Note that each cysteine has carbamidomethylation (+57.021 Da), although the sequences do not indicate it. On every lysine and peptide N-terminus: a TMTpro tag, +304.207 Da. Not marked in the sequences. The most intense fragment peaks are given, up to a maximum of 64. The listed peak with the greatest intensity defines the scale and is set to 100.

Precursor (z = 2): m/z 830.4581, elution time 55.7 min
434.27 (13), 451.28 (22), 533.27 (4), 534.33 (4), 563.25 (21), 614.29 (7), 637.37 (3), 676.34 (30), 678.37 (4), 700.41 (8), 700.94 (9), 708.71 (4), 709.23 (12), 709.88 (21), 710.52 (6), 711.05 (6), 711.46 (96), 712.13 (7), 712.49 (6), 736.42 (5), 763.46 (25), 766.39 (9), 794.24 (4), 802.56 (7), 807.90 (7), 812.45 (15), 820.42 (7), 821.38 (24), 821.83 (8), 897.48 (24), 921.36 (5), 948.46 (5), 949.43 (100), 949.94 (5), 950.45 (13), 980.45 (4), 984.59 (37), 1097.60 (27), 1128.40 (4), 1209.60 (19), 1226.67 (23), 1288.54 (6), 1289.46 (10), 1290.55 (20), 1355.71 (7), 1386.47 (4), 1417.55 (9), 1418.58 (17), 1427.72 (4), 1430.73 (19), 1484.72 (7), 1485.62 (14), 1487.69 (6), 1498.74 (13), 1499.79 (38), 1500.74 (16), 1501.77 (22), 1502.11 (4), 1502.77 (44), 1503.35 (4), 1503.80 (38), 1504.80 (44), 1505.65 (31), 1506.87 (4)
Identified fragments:
434.27,b1
451.28,y1
563.25,b2
614.29,y2
676.34,b3
711.46,y3
763.46,b4
802.56,b5-H2O
820.42,b5
821.38,precursor-H2O^2
897.48,y5
949.43,b6
984.59,y6
1097.60,y7
1209.60,b8
1226.67,y8
Proposed peptide: EELSGEPYK (confidence 99%)
Modifications: only the fixed ones
Chemical formula: C62[13C]14H120N12[15N]4O24
Precursor mass error: +0.2 ppm
Matched intensity: 46%
Protein match: Threonine--tRNA ligase (thrS, A0A291Q4A5)
Neutral mass: 1658.902 Da
Order not shown by the fragments: none

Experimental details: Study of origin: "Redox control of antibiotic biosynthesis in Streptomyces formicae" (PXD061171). The sample under study is from Streptomyces formicae. Digest: trypsin. The spectra come from Orbitrap Eclipse, and fragmentation was by CID. Fragment m/z values are accurate only to about 0.5.